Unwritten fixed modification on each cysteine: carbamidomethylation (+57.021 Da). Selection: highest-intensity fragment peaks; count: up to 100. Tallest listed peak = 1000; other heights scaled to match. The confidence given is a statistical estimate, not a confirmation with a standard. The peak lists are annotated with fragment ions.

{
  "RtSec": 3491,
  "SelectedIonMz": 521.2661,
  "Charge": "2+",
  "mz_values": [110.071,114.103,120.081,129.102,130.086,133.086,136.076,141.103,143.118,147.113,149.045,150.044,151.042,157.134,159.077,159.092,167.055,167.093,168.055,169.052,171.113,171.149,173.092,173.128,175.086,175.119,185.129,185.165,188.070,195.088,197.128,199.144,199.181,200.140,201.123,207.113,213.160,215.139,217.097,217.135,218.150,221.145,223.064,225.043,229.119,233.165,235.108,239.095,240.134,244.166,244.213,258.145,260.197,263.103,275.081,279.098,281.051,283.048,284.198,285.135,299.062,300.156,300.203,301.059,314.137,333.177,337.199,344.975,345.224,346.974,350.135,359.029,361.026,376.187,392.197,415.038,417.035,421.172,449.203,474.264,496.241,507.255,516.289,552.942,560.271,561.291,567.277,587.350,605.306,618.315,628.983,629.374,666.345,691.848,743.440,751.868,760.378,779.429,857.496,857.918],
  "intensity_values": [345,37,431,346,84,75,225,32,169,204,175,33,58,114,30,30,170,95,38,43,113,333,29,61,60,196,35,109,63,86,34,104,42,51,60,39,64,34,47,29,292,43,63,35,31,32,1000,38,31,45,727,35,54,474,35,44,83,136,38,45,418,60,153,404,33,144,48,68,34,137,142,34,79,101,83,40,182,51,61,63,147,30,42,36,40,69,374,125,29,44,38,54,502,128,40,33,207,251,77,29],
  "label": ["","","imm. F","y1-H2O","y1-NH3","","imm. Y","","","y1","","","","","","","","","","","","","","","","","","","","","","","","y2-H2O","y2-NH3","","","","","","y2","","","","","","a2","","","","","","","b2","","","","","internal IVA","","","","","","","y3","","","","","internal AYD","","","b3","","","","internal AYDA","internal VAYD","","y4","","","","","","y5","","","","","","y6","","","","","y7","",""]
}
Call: DFIVAYDAK [99%]
Mass error: -0.2 ppm; Intensity explained: 41%; Backbone bonds with an ion: 7 of 8; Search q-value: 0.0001; Source protein: Tryptophanyl-tRNA synthetase (EHI_110680, C4LUB5); Protein positions: 355-363; Organism: Entamoeba histolytica; Precursor neutral mass: 1040.518 Da

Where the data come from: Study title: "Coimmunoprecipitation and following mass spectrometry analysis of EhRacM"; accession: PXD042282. The sample derives from Entamoeba histolytica HM-1:IMSS. Sample conditions: strain: HM-1:IMSS; material: trophozoites; genotype: HA-EhRacM overexpression; treatment: DSP crosslinking; medium: BIS medium; extract: anti-HA co-immunoprecipitation eluate. The proteins were cleaved with trypsin. MS used: Orbitrap Fusion Lumos.